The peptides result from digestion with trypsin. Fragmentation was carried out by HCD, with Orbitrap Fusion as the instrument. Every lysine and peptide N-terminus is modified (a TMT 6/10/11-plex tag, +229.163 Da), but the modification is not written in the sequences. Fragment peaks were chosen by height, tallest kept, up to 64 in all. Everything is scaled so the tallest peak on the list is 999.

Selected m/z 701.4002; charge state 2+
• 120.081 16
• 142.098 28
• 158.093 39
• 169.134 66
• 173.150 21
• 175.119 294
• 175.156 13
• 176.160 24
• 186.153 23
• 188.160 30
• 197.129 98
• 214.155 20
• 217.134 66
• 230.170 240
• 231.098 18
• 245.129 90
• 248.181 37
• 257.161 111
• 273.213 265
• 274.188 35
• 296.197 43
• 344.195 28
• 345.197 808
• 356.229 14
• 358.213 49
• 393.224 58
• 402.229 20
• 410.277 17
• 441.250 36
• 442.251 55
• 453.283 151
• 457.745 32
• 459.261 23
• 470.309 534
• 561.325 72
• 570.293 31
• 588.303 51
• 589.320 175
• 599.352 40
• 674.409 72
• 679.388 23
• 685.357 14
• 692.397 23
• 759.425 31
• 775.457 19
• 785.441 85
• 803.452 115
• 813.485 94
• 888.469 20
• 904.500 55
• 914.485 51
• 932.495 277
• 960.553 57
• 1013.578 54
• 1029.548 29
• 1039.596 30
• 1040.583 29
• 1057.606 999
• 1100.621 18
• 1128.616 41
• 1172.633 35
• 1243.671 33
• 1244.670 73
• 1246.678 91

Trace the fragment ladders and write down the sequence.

A precursor at m/z 701.4002 with charge 2+ means a neutral mass of 1400.786 Da.

Take water plus a proton (19.018) as the start and read the y series from the C-terminus:
y1 175.119: +156.101 = R
y2 274.188: +99.069 = V
y4 470.309: +196.121 = a gap that could be P + V
y5 599.352: +129.043 = E
y7 813.485: +214.133 = a gap that could be L/I + T
y8 960.553: +147.068 = F
y9 1057.606: +97.053 = P
Whole peptide (MH+) minus the last y ion: 344.19 = D with the terminal +229.16

Stepping through the b ions from the N-terminus, beginning from a proton (1.007):
b1 345.197: +344.190 = D with the terminal +229.16
b2 442.251: +97.054 = P
b3 589.320: +147.069 = F
b5 803.452: +214.132 = a gap that could be L/I + T
b6 932.495: +129.043 = E
b7 1029.548: +97.053 = P
b8 1128.616: +99.068 = V
Interval from the last b ion to the full peptide (MH+ less H2O): 255.17 = a gap that could be R + V

Reading, N- to C-terminus: DPF[214.132 Da]EPVVR (unresolved stretches are given as masses).

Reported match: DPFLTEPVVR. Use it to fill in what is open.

214.132 = LT (calculated 214.132)
The whole peptide comes to 1400.787 Da, against 1400.786 measured.

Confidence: near certain, 99%
Peak assignments:
- 1057.606: y9
- 345.197: b1
- 470.309: y4
- 175.119: y1
- 932.495: b6
- 230.170: intact tag
- 589.320: b3
- 453.283: y4-NH3
- 803.452: b5
- 257.161: y2-NH3
- 197.129: internal PV
- 813.485: y7
- 245.129: internal PF
- 785.441: b5-H2O
- 561.325: a3
- 169.134: internal PV-CO
- 217.134: internal PF-CO
- 960.553: y8
- 442.251: b2
- 904.500: a6
- 588.303: internal PFLTE
- 914.485: b6-H2O
- 358.213: internal PFL
- 296.197: internal PVV
- 1128.616: b8
- 599.352: y5
- 158.093: y1-NH3
- 274.188: y2
- 1039.596: y9-H2O
- 1029.548: b7
- 1040.583: y9-NH3
- 459.261: internal PFLT
- 692.397: parent-H2O(2+)
- 775.457: a5
- 1100.621: a8
- 231.098: internal TE
- 120.081: immonium F
- 356.229: y3-NH3
- 685.357: internal PFLTEP